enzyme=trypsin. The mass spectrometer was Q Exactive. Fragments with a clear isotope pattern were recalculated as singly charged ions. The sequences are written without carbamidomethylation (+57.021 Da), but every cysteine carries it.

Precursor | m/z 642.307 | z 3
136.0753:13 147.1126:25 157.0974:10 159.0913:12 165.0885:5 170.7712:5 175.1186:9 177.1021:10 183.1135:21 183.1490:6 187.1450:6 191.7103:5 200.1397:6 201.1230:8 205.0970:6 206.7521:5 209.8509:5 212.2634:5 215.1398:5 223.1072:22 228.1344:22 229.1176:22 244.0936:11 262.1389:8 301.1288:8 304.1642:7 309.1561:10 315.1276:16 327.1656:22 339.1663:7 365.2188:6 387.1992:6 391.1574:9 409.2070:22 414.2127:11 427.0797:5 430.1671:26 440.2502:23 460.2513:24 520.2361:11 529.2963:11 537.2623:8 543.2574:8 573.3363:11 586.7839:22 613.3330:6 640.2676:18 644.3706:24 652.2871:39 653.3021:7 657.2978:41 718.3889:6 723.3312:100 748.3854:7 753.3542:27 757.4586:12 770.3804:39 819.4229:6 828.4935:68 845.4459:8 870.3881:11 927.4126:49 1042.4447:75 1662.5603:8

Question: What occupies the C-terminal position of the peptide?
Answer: Lysine, i.e. K.

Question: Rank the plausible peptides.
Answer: INWENILDGFADQFDK, confident

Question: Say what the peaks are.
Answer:
mz,ion
147.11,y1
159.09,immonium W
177.10,int GF-CO
200.14,a2
201.12,int LD-CO
205.10,int GF
228.13,b2
229.12,int LD
244.09,int EN
262.14,y2
301.13,int NW
315.13,int ADQ
391.16,int DQF
409.21,y3
414.21,b3
520.24,y4-NH3
537.26,y4
543.26,b4
640.27,b5-NH3
652.29,y5
657.30,b5
723.33,y6
753.35,b6-NH3
770.38,b6
870.39,y7
927.41,y8
1042.44,y9

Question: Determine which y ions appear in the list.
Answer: y1, y2, y3, y4, y5, y6, y7, y8 and y9.

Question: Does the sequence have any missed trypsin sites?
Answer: Count: 0.

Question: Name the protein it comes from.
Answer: Metalloendopeptidase (NEMVEDRAFT_v1g92285, A7RSP5), residues 97 to 112.